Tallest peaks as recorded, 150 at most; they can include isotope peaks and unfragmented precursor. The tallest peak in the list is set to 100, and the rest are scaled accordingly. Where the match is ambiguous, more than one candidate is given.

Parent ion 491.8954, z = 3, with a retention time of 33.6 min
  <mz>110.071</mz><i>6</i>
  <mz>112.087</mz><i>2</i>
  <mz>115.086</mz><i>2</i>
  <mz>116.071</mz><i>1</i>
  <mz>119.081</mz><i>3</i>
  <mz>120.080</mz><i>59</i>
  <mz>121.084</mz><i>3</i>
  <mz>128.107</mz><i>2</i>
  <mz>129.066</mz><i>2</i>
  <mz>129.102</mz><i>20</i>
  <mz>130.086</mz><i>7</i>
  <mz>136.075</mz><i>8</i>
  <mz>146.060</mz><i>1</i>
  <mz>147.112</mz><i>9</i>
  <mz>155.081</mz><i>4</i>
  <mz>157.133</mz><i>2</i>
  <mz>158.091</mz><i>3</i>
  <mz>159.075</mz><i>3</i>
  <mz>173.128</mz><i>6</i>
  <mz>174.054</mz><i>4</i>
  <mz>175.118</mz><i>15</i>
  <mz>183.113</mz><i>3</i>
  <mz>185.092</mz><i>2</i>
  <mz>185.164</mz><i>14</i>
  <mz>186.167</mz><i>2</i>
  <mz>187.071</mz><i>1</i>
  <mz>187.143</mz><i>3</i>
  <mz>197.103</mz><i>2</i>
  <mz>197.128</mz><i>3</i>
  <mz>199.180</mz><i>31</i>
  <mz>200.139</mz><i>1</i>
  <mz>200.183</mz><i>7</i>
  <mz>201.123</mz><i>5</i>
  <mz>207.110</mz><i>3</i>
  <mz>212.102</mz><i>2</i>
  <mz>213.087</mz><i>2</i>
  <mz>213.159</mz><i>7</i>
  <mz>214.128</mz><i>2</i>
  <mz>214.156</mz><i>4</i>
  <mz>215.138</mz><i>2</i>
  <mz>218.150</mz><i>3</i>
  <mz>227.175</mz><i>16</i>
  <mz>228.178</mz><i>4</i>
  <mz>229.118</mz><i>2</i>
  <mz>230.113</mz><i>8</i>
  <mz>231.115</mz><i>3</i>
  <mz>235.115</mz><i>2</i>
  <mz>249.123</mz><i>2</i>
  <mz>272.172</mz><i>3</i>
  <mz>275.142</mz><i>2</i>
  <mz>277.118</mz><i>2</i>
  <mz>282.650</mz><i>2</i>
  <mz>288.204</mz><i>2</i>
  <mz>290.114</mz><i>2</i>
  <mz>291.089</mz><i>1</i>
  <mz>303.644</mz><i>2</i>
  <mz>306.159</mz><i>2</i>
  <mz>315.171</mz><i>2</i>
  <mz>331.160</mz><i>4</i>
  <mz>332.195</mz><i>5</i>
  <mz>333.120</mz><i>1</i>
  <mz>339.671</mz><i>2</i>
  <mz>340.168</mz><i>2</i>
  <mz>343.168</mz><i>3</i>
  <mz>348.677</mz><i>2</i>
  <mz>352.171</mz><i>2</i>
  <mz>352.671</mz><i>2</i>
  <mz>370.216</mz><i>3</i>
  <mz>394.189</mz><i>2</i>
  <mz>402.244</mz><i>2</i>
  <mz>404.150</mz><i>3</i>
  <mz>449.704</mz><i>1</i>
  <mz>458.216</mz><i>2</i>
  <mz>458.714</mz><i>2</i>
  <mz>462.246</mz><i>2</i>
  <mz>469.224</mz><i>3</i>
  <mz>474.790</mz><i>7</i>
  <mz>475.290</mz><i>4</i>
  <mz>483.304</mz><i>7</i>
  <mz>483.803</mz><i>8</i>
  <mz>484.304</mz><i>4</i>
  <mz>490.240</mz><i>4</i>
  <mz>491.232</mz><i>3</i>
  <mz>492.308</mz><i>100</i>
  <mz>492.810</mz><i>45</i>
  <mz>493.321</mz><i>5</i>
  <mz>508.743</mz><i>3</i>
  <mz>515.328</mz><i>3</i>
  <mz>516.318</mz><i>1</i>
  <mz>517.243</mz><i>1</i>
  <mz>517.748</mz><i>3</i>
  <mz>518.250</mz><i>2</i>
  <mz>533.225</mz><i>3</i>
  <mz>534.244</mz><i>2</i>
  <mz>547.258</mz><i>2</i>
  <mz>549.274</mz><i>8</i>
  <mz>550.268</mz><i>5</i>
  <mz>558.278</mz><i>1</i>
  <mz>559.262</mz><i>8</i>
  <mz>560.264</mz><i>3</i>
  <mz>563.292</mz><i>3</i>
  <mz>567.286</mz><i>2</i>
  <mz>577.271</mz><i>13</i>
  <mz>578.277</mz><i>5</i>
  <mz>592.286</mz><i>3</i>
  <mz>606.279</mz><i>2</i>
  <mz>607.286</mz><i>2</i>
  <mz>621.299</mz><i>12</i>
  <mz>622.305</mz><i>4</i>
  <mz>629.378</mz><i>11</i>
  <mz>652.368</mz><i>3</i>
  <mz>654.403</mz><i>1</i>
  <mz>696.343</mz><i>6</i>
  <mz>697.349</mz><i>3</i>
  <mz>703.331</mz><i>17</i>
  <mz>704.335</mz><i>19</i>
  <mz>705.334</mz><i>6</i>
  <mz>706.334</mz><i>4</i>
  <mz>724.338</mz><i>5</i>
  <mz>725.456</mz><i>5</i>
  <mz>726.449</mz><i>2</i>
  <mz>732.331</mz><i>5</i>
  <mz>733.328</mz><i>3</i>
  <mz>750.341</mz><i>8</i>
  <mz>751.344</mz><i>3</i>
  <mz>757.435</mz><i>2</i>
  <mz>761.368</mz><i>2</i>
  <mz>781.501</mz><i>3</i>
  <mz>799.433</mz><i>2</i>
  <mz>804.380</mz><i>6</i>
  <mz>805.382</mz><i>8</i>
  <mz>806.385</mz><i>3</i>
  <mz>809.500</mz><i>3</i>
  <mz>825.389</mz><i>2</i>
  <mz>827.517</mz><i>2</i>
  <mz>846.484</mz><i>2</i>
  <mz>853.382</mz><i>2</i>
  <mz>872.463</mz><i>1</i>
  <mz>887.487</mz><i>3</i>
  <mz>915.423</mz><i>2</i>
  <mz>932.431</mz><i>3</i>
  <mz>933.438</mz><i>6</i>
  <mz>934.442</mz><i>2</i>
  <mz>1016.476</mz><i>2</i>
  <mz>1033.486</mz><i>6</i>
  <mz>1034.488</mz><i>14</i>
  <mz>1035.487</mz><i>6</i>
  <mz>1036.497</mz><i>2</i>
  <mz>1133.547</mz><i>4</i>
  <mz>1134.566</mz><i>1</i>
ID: GREFSFEAW[+31.9898]NAK (90%)
Mods: dioxidation on W9; Formula: C66H92N18O21; Calculated monoisotopic mass: 1472.6684 Da; Share of listed intensity explained: 26%; Bond coverage: 9 of 11; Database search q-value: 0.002; Neutral mass: 1472.664 Da
Fragment annotation: [(147.112, "y1"), (218.150, "y2"), (332.195, "y3"), (621.299, "y5"), (750.341, "y6"), (214.128, "b2"), (343.168, "b3"), (490.240, "b4"), (577.271, "b5"), (724.338, "b6"), (853.382, "b7"), (129.102, "y1-H2O"), (130.086, "y1-NH3"), (200.139, "y2-H2O"), (201.123, "y2-NH3"), (732.331, "y6-H2O"), (197.103, "b2-NH3"), (559.262, "b5-H2O"), (462.246, "a4"), (549.274, "a5"), (696.343, "a6"), (825.389, "a7"), (112.087, "R-NH3 immonium"), (120.080, "F immonium"), (121.084, "F immonium 13C"), (560.264, "b5-H2O 13C"), (578.277, "b5 13C"), (622.305, "y5 13C"), (697.349, "a6 13C"), (733.328, "y6-H2O 13C"), (751.344, "y6 13C")]

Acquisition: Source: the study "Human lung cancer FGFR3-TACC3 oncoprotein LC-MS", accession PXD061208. Biological source: Homo sapiens. Conditions of this sample: strain: A549; material: cell lysate immunoprecipitate; genotype: FGFR3 overexpression; extract: anti-FLAG immunoprecipitation. Cleaved with trypsin. MS2 spectra: HCD, acquired on Orbitrap Exploris 480.